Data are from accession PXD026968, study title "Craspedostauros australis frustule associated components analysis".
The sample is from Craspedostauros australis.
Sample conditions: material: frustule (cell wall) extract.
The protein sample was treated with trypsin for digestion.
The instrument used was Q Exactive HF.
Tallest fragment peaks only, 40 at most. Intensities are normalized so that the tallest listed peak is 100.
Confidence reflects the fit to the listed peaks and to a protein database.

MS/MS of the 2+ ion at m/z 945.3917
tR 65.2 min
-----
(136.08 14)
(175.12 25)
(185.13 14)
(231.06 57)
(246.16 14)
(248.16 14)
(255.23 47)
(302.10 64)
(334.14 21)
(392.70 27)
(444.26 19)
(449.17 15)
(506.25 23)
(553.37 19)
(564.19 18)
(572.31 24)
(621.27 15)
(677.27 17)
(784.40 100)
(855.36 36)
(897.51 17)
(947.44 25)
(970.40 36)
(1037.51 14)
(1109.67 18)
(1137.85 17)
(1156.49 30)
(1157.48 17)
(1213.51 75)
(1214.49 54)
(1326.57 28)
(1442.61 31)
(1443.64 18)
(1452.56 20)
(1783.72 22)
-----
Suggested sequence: N[Deamidated]DAFDLGWDSFDEETK
Confidence: 0.98
Explained intensity: 45%
Protein: Uncharacterized protein (CAUS1442_LOCUS8726, A0A7R9ZMA0)
Organism: Craspedostauros australis
Measured neutral mass: 1888.769 Da
Identified fragments:
248.16	y2
506.25	y4
621.27	y5
855.36	y7
970.40	y8
1156.49	y9
1213.51	y10
1326.57	y11
231.06	b2
302.10	b3
449.17	b4
564.19	b5
677.27	b6
334.14	int(DAF)